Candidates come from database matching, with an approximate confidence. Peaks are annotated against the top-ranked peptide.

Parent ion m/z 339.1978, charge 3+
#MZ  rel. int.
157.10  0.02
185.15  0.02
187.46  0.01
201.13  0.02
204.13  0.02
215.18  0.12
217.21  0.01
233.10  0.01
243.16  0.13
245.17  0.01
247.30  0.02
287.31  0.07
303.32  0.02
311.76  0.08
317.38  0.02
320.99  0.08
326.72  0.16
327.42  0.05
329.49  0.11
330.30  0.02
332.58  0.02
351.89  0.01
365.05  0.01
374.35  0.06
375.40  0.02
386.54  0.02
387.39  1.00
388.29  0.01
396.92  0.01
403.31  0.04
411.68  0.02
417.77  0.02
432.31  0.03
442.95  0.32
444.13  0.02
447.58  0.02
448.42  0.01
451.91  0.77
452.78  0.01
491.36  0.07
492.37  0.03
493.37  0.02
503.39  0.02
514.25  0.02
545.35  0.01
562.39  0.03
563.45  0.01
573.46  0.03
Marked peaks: y7++ at 387.39, y8++ at 451.91, y8-H2O++ at 442.95, b2 at 243.16, a2 at 215.18, y5++ at 287.31, y3 at 403.31, y5 at 573.46, b5 at 514.25
Peptide call: IEAEAVQKK
Probability correct: 99%
Mods: none | Molecular formula: C44H78N12O15 | Mass error: +0.6 ppm | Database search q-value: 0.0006 | Observed mass: 1014.572 Da | Stretches of unproven order: A3-E4, Q7-K9

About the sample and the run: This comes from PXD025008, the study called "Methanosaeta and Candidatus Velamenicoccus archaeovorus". The peptides result from digestion with trypsin. Setup: LTQ Orbitrap Velos, CID. Expect fragment mass errors of up to 0.5 m/z.